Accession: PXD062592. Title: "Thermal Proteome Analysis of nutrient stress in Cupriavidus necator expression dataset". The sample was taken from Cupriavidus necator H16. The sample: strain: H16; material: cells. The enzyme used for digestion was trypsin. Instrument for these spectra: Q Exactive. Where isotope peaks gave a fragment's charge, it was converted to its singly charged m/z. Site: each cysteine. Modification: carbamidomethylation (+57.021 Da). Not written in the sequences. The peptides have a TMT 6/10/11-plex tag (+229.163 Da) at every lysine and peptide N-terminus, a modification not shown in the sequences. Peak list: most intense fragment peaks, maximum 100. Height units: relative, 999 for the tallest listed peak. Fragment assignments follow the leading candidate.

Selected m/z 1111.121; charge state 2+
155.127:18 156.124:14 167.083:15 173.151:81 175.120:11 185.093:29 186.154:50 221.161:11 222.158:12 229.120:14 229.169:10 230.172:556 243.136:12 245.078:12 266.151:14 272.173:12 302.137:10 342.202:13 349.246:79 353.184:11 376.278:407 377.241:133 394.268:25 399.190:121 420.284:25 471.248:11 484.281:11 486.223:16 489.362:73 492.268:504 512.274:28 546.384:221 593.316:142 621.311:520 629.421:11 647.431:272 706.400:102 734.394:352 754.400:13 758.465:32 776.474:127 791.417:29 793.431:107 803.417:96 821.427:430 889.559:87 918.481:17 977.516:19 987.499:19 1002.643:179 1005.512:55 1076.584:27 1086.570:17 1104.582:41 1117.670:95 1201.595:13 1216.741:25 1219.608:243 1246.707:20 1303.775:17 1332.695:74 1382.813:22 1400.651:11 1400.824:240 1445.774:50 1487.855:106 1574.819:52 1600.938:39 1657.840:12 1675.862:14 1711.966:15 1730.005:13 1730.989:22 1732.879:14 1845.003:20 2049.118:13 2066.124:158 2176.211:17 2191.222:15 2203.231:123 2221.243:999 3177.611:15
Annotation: 167.08 [int SP-H2O], 185.09 [int SP], 229.12 [int DL], 230.17 [tag ion], 243.14 [int EL], 245.08 [int DE], 302.14 [int SVD], 342.20 [int DLL], 349.25 [a1], 376.28 [y1], 377.24 [b1], 399.19 [int PSVD], 471.25 [int DLLE], 489.36 [y2], 492.27 [b2], 512.27 [int PSVDL], 546.38 [y3], 593.32 [a3], 621.31 [b3], 629.42 [y4-H2O], 647.43 [y4], 706.40 [a4], 734.39 [b4], 758.47 [y5-H2O], 776.47 [y5], 793.43 [a5], 803.42 [b5-H2O], 821.43 [b5], 889.56 [y6], 918.48 [b6], 977.52 [a7], 987.50 [b7-H2O], 1002.64 [y7], 1005.51 [b7], 1076.58 [a8], 1086.57 [b8-H2O], 1104.58 [b8], 1117.67 [y8], 1201.60 [b9-H2O], 1216.74 [y9], 1219.61 [b9], 1303.78 [y10], 1332.70 [b10], 1382.81 [y11-H2O], 1400.82 [y11], 1445.77 [b11], 1487.86 [y12], 1574.82 [b12], 1600.94 [y13], 1675.86 [b13], 1711.97 [y14-H2O], 1732.88 [b14], 1845.00 [y15], 2221.24 [precursor]
Proposed sequence: FDELSPSVDLLETGIK
Match probability: 0.99
Other candidates: none close
Calculated monoisotopic mass: 2220.2295 Da | Matched intensity: 90% | Bond coverage: 15 of 15 | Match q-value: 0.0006 | From protein: ATP synthase subunit beta (atpD, Q0K5M7) | Neutral mass: 2220.227 Da | Stretches of unproven order: none